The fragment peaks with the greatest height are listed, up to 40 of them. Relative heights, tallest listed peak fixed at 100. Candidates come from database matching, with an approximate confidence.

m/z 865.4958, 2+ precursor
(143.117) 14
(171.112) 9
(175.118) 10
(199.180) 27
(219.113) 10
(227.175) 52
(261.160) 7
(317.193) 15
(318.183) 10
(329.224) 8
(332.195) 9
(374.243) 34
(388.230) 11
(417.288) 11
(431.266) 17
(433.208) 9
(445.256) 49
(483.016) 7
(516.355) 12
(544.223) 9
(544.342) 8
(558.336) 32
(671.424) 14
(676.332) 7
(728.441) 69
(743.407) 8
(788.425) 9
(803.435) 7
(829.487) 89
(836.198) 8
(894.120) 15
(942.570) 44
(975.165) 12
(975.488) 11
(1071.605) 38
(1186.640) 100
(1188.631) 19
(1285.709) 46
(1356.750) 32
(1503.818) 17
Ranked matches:
  ILFAVDELTGLIGAAAR [99%]
PTMs: none; Precursor mass error: -0.2 ppm; Explained intensity: 88%; Bond coverage: 14 of 16; Precursor neutral mass: 1728.977 Da
Peak assignments: 175.118 y1 | 317.193 y3 | 388.230 y4 | 445.256 y5 | 558.336 y6 | 671.424 y7 | 728.441 y8 | 829.487 y9 | 942.570 y10 | 1071.605 y11 | 1186.640 y12 | 1285.709 y13 | 1356.750 y14 | 1503.818 y15 | 227.175 b2 | 374.243 b3 | 544.342 b5 | 788.425 b7 | 743.407 y15-H2O++ | 199.180 a2 | 516.355 a5 | 143.117 internal AV-CO | 171.112 internal AV | 219.113 internal FA | 261.160 internal LF | 318.183 internal FAV | 332.195 internal LFA | 431.266 internal LFAV | 433.208 internal FAVD

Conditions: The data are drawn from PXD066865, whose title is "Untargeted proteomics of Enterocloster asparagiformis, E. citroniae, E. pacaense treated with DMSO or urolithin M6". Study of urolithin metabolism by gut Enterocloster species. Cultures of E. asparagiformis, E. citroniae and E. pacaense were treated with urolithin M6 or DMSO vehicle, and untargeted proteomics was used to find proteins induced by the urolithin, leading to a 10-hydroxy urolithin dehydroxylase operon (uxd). Sample conditions: material: cell lysate; treatment: vehicle (DMSO); time: 4 h. The protein sample was treated with trypsin for digestion. What were the spectra measured on? Orbitrap Fusion.